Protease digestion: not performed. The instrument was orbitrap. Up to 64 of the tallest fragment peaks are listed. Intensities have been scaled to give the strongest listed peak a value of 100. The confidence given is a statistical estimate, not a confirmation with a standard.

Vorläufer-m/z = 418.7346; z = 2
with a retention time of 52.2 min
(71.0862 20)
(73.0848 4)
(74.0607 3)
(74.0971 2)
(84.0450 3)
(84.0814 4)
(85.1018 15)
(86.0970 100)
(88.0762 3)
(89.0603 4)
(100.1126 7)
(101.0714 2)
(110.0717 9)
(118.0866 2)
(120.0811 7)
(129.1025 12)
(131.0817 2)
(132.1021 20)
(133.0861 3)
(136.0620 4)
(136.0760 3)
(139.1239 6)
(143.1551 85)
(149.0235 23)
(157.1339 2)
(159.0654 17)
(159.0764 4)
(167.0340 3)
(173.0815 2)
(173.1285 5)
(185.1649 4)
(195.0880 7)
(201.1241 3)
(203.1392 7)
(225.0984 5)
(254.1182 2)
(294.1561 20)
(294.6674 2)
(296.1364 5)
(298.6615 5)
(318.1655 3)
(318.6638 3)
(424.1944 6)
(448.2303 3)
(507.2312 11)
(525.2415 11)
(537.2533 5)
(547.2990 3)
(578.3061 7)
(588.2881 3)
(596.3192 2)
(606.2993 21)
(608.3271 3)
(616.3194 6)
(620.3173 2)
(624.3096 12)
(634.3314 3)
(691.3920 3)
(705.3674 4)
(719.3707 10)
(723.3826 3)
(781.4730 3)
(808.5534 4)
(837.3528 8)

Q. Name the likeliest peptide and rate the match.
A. GHVPGVSAL [high]

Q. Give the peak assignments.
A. immonium L/I at 86.0970, immonium H at 110.0717, y1+ at 132.1021, b2+ at 195.0880, y2+ at 203.1392, b3+ at 294.1561, b5+ at 448.2303, b6+ at 547.2990, b7-H2O+ at 616.3194, b7+ at 634.3314, b8+ at 705.3674

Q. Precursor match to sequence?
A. Theoretical m/z = 418.7349, thus error = -0.7 ppm.